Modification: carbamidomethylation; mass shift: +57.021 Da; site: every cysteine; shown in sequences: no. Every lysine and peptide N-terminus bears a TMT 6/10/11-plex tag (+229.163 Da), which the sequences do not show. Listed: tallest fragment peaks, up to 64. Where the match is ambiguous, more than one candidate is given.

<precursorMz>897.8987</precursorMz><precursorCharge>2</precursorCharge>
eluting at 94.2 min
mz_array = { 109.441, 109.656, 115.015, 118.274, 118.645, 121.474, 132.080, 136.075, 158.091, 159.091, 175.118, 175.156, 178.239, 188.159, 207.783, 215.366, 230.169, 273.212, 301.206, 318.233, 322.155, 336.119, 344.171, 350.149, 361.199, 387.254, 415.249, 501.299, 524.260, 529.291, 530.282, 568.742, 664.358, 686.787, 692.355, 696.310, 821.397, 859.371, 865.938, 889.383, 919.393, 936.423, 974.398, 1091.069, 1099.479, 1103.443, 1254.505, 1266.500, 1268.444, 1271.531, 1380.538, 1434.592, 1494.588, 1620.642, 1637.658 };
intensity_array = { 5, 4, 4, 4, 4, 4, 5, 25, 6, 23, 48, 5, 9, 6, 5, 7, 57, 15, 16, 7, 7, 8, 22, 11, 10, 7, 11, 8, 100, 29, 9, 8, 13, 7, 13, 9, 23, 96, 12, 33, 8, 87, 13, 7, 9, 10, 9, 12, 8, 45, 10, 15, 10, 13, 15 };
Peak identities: 175.118 y1+ | 361.199 y2+ | 524.260 y3+ | 696.310 y5+ | 859.371 y6+ | 974.398 y7+ | 1103.443 y8+ | 1266.500 y9+ | 1380.538 y10+ | 1494.588 y11+ | 301.206 b1+ | 415.249 b2+ | 529.291 b3+ | 692.355 b4+ | 821.397 b5+ | 936.423 b6+ | 1099.479 b7+ | 1271.531 b9+ | 1434.592 b10+ | 158.091 y1-NH3+ | 344.171 y2-NH3+ | 919.393 b6-NH3+ | 1254.505 b9-NH3+ | 273.212 a1+ | 387.254 a2+ | 501.299 a3+ | 664.358 a4+ | 889.383 p-NH3++ | 322.155 int(YW-CO) | 336.119 int(DYG) | 350.149 int(YW) | 136.075 Y immonium | 159.091 W immonium | 230.169 intact tag
Peptide candidates: {"ANNYEDYGDYWR": 0.99}
Modifications: only the fixed ones | Molecular formula: C78[13C]4H108N19[15N]O26 | Explained intensity: 85% | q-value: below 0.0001

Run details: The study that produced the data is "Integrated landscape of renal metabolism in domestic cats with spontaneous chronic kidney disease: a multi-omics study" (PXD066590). Sample from Felis catus. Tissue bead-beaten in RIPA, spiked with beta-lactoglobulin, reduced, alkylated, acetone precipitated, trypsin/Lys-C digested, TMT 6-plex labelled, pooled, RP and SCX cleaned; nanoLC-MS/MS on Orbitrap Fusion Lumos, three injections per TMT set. Recorded for this sample: material: kidney cortex. The proteins were cleaved with trypsin. Acquisition instrument: Orbitrap Fusion Lumos.